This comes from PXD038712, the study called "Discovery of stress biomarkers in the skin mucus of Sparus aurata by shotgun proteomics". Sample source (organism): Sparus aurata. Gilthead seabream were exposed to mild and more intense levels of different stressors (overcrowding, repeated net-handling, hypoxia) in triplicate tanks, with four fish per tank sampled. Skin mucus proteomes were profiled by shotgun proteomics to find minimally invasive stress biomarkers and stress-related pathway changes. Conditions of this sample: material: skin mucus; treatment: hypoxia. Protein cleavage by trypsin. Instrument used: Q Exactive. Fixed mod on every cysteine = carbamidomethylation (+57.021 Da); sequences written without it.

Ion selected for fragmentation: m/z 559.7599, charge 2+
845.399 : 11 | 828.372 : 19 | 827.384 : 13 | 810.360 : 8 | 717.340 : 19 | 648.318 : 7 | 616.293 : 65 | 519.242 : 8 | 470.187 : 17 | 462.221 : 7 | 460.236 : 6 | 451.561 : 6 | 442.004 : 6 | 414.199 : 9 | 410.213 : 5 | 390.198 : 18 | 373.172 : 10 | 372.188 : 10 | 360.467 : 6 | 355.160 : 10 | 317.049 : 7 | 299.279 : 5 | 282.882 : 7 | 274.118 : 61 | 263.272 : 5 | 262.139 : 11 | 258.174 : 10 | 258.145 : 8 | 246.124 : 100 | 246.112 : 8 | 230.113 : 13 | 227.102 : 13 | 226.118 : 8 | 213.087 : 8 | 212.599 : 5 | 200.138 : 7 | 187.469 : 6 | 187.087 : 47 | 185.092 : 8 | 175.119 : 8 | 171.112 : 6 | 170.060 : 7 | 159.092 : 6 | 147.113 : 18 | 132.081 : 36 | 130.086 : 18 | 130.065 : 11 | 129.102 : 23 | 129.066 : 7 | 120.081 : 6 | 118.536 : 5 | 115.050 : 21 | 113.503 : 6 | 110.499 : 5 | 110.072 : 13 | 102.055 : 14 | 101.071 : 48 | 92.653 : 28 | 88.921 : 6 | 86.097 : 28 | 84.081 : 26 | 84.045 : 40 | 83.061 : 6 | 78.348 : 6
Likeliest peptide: SWQTPEQDK, 99%
Bond coverage: 7 of 8; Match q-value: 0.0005; Source protein: Fc gamma binding protein (FCGBP, A0A671TVG4); Order taken from the database: S1-W2
Peak assignments: 84.05 immonium E-H2O, 84.08 immonium K-NH3, 101.07 immonium Q, 102.06 immonium E, 129.10 y1-H2O, 130.09 y1-NH3, 147.11 y1, 159.09 immonium W, 246.12 a2, 262.14 y2, 274.12 b2, 355.16 int PEQ, 372.19 y3-H2O, 373.17 y3-NH3, 390.20 y3, 414.20 y7-H2O^2+, 470.19 int PEQD, 519.24 y4, 616.29 y5, 717.34 y6, 827.38 y7-H2O, 828.37 y7-NH3, 845.40 y7